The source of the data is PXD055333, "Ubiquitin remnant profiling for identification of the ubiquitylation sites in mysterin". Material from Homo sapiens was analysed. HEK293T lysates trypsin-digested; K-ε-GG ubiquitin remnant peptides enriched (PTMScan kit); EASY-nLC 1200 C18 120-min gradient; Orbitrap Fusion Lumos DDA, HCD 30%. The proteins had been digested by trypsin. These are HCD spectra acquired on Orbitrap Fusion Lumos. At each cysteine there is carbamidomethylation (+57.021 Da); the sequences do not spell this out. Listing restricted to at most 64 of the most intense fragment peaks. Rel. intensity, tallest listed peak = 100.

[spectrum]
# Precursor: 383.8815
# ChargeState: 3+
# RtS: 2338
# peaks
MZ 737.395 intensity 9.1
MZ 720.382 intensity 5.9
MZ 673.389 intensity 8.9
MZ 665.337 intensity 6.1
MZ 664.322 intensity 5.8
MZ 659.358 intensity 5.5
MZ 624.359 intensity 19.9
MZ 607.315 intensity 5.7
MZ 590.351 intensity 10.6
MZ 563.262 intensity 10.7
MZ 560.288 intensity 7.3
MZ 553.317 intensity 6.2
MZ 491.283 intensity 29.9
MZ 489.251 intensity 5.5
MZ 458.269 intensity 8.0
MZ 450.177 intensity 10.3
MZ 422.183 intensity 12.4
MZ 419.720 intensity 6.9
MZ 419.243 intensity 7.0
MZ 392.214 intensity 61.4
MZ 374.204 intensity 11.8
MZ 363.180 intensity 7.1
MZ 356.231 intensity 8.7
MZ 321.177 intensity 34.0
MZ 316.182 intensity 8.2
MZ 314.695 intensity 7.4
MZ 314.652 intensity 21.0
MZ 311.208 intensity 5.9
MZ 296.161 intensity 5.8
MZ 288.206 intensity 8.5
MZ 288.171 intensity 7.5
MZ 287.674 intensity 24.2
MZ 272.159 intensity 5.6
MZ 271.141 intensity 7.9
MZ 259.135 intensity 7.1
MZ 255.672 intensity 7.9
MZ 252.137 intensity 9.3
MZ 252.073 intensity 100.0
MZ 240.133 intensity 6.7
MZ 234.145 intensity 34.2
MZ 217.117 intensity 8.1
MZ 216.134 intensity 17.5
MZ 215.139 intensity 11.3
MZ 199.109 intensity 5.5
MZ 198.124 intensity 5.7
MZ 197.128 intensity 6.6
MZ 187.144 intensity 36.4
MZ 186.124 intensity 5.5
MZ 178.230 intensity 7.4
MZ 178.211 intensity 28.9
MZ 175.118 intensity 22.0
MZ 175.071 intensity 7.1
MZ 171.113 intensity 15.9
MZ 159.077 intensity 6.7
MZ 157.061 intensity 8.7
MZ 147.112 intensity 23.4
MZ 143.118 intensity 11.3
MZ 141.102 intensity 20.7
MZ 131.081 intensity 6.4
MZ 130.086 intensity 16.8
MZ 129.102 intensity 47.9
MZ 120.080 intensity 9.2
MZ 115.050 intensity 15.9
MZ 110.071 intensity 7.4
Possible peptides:
1. LGK(gg)M(ox)VVASSK (confidence 99%)
Modified residues: a diglycine remnant of ubiquitin on K3 and oxidation on M4; Molecular formula: C48H88N14O16S; Theoretical neutral mass: 1148.6223 Da; Error: +0.3 ppm; Bond coverage: 7 of 9; From protein: C-1-tetrahydrofolate synthase, cytoplasmic (MTHFD1, P11586); Position in protein: 586-595; Protein's organism: Homo sapiens; Residues whose order the peaks leave open: L1-G2, K3-M4
Peak identities:
y1 147.112
y2 234.145
y3 321.177
y4 392.214
y5 491.283
y6 590.351
b2 171.113
b4 560.288
b5 659.358
y1-H2O 129.102
y1-NH3 130.086
y2-H2O 216.134
y2-NH3 217.117
y4-H2O 374.204
y7-CH4SO 673.389
b3-H2O++ 198.124
a2 143.118
internal K(gg)M(ox)V 489.251